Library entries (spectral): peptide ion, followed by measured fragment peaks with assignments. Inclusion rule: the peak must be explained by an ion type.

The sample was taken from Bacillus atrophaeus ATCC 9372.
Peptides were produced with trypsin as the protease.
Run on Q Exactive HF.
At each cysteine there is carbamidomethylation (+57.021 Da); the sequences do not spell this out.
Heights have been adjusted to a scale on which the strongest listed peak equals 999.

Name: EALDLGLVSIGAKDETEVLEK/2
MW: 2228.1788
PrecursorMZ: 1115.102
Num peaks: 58
201.088 114 b2
229.117 93 internal LD
243.133 47 internal LE
258.145 158 y2-H2O
276.154 205 y2
286.140 45 internal DLG
296.161 67 b3-H2O
300.156 88 internal ALD
314.170 52 b3
342.204 42 internal LDL
389.238 365 y3
399.222 125 internal LDLG
411.187 222 b4-H2O
429.198 325 b4
488.305 149 y4
514.287 75 a5
524.269 54 b5-H2O
542.283 116 b5
571.308 53 a6
581.292 273 b6-H2O
599.301 390 b6
617.351 61 y5
684.395 91 a7
694.377 138 b7-H2O
701.348 48 y13-NH3++
709.877 53 y13++
712.386 345 b7
718.399 96 y6
759.401 65 y14++
793.443 79 b8-H2O
811.453 226 b8
815.950 58 y15++
844.459 187 y16++
847.446 135 y7
862.442 50 b17-H2O++
880.474 122 b9-H2O
898.478 70 b9
900.997 256 y17++
958.511 100 y18++
962.461 190 y8
993.555 62 b10-H2O
1015.059 76 y19++
1050.556 42 y20++
1090.562 146 y9
1106.094 249 precursor-H2O++
1106.589 392 precursor-NH3++
1143.592 105 y10-H2O
1161.600 135 y10
1200.608 55 y11-H2O
1218.619 754 y11
1331.710 250 y12
1400.719 53 y13-H2O
1418.735 999 y13
1517.806 509 y14
1630.889 90 y15
1687.911 322 y16
1741.884 92 b17
1840.947 60 b18
Confidence: secure

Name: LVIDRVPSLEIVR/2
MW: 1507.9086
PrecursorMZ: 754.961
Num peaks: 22
175.118 662 y1
185.164 283 a2
201.121 46 internal SL
213.159 298 b2
215.138 77 internal LE-CO
243.132 68 internal LE
257.159 101 y2-NH3
370.244 43 y3-NH3
387.271 232 y3
534.828 999 y9++
580.345 79 b5-NH3
597.368 136 b5
696.439 91 b6
745.952 133 precursor-H2O++
746.447 174 precursor-NH3++
813.478 494 y7
912.546 210 y8
1122.648 367 b10
1166.648 170 y10-NH3
1235.721 133 b11
1306.800 135 a12
1334.803 214 b12
Confidence: secure

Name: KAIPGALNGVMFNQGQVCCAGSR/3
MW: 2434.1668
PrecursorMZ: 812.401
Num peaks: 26
175.118 315 y1
186.087 159 internal QG
200.139 119 b2
261.158 94 b6-NH3++
295.209 181 b3-H2O
313.223 493 b3
319.172 239 y3
339.203 125 internal AIPG
390.209 165 y4
411.744 132 b9++
550.241 320 y5
552.742 112 y10-H2O++
710.268 999 y6
721.379 138 b14++
809.343 763 y7
822.478 220 b9
921.556 605 b10
937.394 318 y8
977.398 155 y9-NH3
994.411 926 y9
1052.588 453 b11
1105.457 111 y10-NH3
1122.467 323 y10
1199.650 210 b12
1236.511 286 y11
1514.634 159 y13
Confidence: probable

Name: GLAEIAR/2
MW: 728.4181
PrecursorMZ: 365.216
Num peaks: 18
84.045 22 E-H2O immonium
86.097 677 L/I immonium
102.055 26 E immonium
143.117 999 a2
157.133 29 internal LA-CO
171.112 307 b2
173.092 55 internal AE-CO
175.118 137 y1
185.127 24 internal LA
201.086 82 internal AE
229.129 54 y2-NH3
242.150 40 b3
246.155 69 y2
314.167 23 internal LAE
342.213 19 y3-NH3
359.239 255 y3
488.281 193 y4
559.318 380 y5
Confidence: secure